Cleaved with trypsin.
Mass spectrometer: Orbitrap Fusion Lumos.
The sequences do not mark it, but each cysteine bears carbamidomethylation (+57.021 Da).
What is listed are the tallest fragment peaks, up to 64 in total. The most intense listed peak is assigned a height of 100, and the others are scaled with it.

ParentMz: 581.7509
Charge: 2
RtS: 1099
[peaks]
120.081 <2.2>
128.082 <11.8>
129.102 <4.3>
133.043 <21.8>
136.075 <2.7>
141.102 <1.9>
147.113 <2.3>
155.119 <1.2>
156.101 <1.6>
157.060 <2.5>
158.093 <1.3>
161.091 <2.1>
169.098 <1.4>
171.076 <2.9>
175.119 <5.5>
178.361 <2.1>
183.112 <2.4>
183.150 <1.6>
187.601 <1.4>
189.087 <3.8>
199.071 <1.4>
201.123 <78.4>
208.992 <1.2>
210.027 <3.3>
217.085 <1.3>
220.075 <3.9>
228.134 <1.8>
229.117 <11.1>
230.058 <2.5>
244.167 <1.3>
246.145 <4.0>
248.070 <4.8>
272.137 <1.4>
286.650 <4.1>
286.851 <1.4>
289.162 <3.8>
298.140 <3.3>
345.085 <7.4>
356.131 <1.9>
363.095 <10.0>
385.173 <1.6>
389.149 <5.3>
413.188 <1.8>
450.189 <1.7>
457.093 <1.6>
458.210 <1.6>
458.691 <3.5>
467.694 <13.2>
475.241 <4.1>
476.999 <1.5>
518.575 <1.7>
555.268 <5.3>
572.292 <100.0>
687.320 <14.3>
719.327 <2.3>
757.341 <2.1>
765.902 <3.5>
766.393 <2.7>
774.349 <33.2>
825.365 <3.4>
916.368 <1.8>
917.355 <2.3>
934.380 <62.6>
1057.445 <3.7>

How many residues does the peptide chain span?
Number of residues: 9.

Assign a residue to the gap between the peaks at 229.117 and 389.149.
A gap of 160.032 fits cysteine (C) with carbamidomethylation, residue mass 160.031.

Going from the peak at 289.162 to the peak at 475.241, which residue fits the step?
They sit 186.079 apart, and that matches tryptophan (W) (residue mass 186.079).

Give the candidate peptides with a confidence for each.
DICSDPWNR
ID confidence: 99%

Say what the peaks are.
175.119 y1, 289.162 y2, 475.241 y3, 572.292 y4, 286.650 y4++, 687.320 y5, 774.349 y6, 934.380 y7, 467.694 y7++, 229.117 b2, 389.149 b3, 158.093 y1-NH3, 272.137 y2-NH3, 458.210 y3-NH3, 555.268 y4-NH3, 916.368 y7-H2O, 917.355 y7-NH3, 458.691 y7-H2O++, 201.123 a2, 220.075 internal CS-CO, 230.058 internal CS-H2O, 248.070 internal CS, 345.085 internal CSD-H2O, 363.095 internal CSD, 133.043 immonium C(cam)

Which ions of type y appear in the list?
y1, y2, y3, y4, y5, y6 and y7.

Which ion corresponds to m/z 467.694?
The ion y7++ accounts for m/z 467.694: the last 7 residues (CSDPWNR), charge 2+.

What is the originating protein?
Isoform EP2D of Sperm-associated antigen 11B (SPAG11B, Q08648-4), residues 103 to 111; the same sequence is also encoded elsewhere (other genes: 1).